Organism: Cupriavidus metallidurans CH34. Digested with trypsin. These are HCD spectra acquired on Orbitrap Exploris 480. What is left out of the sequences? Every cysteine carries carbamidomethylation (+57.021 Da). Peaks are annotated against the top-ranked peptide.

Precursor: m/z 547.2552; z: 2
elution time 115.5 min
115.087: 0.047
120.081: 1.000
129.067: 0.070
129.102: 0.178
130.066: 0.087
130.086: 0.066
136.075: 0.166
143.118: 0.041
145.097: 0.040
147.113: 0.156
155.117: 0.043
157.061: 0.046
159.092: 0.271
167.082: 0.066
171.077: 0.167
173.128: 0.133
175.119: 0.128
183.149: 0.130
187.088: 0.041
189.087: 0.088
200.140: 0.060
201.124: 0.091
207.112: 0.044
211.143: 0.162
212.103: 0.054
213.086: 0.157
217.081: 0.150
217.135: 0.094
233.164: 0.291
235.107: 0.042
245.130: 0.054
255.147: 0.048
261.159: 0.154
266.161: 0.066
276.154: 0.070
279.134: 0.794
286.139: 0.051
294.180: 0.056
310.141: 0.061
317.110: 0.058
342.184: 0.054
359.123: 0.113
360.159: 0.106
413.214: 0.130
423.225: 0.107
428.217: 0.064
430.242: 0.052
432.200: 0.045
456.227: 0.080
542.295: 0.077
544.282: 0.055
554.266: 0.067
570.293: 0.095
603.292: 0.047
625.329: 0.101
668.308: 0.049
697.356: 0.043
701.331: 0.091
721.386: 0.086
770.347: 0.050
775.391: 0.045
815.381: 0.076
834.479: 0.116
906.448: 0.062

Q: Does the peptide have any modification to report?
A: None to report.

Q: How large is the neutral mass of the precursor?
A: 1092.496 Da [(m/z − 1.00728) × 2].

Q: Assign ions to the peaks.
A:
279.134 → y2
245.130 → b2
360.159 → b3
570.293 → b5
701.331 → b6
815.381 → b7
217.135 → a2
542.295 → a5
310.141 → internal PDP
342.184 → internal PLM
423.225 → internal PDPL
456.227 → internal PLMN
554.266 → internal PDPLM
668.308 → internal PDPLMN
120.081 → imm F
136.075 → imm Y

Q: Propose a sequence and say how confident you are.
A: FPDPLMNPY
How sure: 95%

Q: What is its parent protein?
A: Glutamine synthetase (glnA, Q1LLN5), residues 363 to 371.

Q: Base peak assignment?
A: The peak at m/z 120.081 is the ion imm F, which here means the immonium ion of phenylalanine.

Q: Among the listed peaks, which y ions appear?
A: y2.

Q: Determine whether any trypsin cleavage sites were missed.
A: There are none.